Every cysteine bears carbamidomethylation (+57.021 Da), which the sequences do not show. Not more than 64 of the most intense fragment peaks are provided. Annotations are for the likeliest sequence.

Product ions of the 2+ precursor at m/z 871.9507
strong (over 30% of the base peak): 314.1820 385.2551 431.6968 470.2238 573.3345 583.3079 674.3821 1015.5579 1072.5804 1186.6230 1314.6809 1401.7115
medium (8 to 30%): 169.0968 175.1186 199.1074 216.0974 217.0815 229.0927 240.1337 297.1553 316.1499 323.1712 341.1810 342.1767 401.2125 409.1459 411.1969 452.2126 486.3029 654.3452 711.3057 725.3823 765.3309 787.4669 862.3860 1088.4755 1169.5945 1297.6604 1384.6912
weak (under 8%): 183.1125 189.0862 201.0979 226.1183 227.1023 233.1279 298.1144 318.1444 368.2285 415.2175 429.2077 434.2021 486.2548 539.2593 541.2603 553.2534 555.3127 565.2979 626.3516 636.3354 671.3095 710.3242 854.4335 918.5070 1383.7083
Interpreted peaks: y1 +R (175.12), y3 +PI (385.26), y4 +T (486.30), y5 +S (573.33), y6 +T (674.38), y7 +I (787.47), y8 +M (918.51), y9 +P (1015.56), y10 +G (1072.58), y11 +N (1186.62), y12 +Q (1314.68), y13 +S (1401.71), b4 (229.09), b5 +L (342.18), b6 +S (429.21), b8 +QN (671.31), y3-NH3 (368.23), y11-NH3 (1169.59), y12-NH3 (1297.66), y13-H2O (1383.71), y13-NH3 (1384.69), b6-H2O (411.20), b7-H2O (539.26), b9-H2O (710.32), b9-NH3 (711.31), a4 (201.10), a5 (314.18), a6 (401.21), int. TS (189.09), int. TP (199.11), int. SQ (216.10)
Matches:
#1 GGGGLSQNGPMITSTPIR	90%
Formula: C72H123N23O25S | Calculated mass: 1741.8781 Da | Precursor mass error: +5.0 ppm | Cleavages seen: 13 of 17 | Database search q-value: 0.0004 | Stretches of unproven order: P16-I17

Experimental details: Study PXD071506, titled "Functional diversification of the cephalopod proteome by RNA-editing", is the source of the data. Organisms in this study: Homo sapiens and Doryteuthis pealeii. The digest was prepared with trypsin. Measured on Orbitrap Exploris 480 (HCD).